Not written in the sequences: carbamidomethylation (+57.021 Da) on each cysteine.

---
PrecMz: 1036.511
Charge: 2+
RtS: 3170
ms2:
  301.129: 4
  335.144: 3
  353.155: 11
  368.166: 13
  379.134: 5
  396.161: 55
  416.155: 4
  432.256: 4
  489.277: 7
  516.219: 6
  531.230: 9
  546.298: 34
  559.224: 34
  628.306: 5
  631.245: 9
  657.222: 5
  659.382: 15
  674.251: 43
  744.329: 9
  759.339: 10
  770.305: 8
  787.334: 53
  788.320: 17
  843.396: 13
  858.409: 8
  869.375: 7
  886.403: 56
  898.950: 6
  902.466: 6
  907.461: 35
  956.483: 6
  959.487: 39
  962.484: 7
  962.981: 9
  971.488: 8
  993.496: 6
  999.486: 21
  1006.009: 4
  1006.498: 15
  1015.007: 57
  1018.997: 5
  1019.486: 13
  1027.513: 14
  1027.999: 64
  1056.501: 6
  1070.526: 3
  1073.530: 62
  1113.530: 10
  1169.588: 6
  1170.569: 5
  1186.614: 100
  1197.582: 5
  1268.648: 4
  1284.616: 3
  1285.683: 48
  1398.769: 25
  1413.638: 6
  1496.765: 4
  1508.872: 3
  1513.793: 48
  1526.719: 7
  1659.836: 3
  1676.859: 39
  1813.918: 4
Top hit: (carb)-SQHYDLVLNGNEIGGGSIR
Conf.: firm, 99%
Modifications: carbamylation on the N-terminus
Theoretical neutral mass: 2071.0083 Da
Share of listed intensity explained: 83%
Protein match: Aspartate--tRNA ligase, mitochondrial (DARS2, Q6PI48)
Organism: Homo sapiens
Order taken from the database: N11-E12, G16-R19
Explained peaks:
y4	432.256
y5	489.277
y6	546.298
y7	659.382
y9	902.466
y10	959.487
y11	1073.530
y12	1186.614
y13	1285.683
y14	1398.769
y15	1513.793
y16	1676.859
y17	1813.918
y17++	907.461
y18++	971.488
b3	396.161
b4	559.224
b5	674.251
b6	787.334
b7	886.403
b8	999.486
b9	1113.530
b12	1413.638
b13	1526.719
y11-NH3	1056.501
y12-NH3	1169.588
y13-NH3	1268.648
y15-NH3	1496.765
y16-NH3	1659.836
y17-NH3++	898.950
y18-H2O++	962.484
y18-NH3++	962.981
b3-NH3	379.134
b5-NH3	657.222
b6-NH3	770.305
b7-NH3	869.375
a3	368.166
a4	531.230
a6	759.339
a7	858.409
precursor-H2O++	1027.513
precursor-NH3++	1027.999
internal-HY	301.129
internal-HYD	416.155

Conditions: The origin of the sample is Homo sapiens. The sample: strain: BT-474; material: cultured breast cancer cells; extract: full proteome, hydrophilic strong anion exchange fractionation; fraction: 11. Digestion: trypsin. The method of fragmentation was HCD.